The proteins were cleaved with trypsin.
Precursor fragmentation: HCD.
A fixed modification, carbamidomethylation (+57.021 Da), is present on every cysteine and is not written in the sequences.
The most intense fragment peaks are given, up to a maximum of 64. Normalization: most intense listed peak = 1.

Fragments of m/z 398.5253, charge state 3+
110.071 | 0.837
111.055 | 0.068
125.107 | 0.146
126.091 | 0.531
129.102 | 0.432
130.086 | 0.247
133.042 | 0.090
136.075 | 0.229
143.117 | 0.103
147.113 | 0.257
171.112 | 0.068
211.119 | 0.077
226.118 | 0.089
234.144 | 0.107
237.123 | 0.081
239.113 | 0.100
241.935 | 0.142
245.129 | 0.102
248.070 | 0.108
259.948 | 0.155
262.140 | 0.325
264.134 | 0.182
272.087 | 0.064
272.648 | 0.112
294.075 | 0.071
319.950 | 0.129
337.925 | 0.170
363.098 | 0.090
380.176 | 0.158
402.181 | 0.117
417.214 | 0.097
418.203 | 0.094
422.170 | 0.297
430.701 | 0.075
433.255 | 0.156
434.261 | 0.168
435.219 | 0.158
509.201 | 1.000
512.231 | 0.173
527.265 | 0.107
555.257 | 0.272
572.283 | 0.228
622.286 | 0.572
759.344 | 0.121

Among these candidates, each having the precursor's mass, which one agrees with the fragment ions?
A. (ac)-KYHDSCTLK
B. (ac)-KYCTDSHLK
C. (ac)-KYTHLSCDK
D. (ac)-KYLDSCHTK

Best fit: C
Matches (b and y ions) = 4 for A, 4 for B, 12 for C and 4 for D.

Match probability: 0.99
Fragment ions:
* 509.201 = y(4)
* 110.071 = imm(H)
* 622.286 = y(5)
* 129.102 = y(1)-H2O
* 262.140 = y(2)
* 422.170 = y(3)
* 555.257 = b(4)-NH3
* 147.113 = y(1)
* 130.086 = y(1)-NH3
* 136.075 = imm(Y)
* 572.283 = b(4)
* 512.231 = y(8)²⁺
* 380.176 = y(6)²⁺
* 435.219 = b(3)
* 759.344 = y(6)
* 248.070 = int(SC)
* 143.117 = a(1)
* 239.113 = int(TH)
* 417.214 = b(3)-H2O
* 363.098 = int(SCD)
* 133.042 = imm(C(cam))
* 211.119 = int(TH-CO)
* 430.701 = y(7)²⁺
* 171.112 = b(1)